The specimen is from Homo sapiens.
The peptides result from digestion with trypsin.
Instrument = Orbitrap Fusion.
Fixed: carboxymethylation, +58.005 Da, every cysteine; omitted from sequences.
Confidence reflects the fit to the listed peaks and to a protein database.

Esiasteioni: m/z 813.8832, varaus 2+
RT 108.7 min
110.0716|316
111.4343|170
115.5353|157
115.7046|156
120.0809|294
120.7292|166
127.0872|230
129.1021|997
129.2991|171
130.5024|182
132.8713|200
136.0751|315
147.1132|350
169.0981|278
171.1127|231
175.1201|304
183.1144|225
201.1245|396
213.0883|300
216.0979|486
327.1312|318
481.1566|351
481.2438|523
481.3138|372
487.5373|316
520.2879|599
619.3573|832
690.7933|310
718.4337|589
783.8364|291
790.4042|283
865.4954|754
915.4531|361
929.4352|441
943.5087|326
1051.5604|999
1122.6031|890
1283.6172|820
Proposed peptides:
1) TNQCAGEFVVTFPR (99%)
Precursor mass error: +0.6 ppm
Matched intensity: 49%
Bond coverage: 9 of 13
Neutral mass: 1625.752 Da
Order not fixed by the main ion series: T1-N2, G6-E7, T11-P13
Matched peaks:
110.0716|316 ?
111.4343|170 ?
115.5353|157 ?
115.7046|156 ?
120.0809|294 F immonium
120.7292|166 ?
127.0872|230 ?
129.1021|997 ?
129.2991|171 ?
130.5024|182 ?
132.8713|200 ?
136.0751|315 ?
147.1132|350 ?
169.0981|278 ?
171.1127|231 ?
175.1201|304 y_1
183.1144|225 internal-VT-H2O
201.1245|396 internal-VT
213.0883|300 ?
216.0979|486 b_2
327.1312|318 b_3-NH3
481.1566|351 ?
481.2438|523 ?
481.3138|372 ?
487.5373|316 ?
520.2879|599 y_4
619.3573|832 y_5
690.7933|310 ?
718.4337|589 y_6
783.8364|291 ?
790.4042|283 ?
865.4954|754 y_7
915.4531|361 ?
929.4352|441 ?
943.5087|326 ?
1051.5604|999 y_9
1122.6031|890 y_10
1283.6172|820 y_11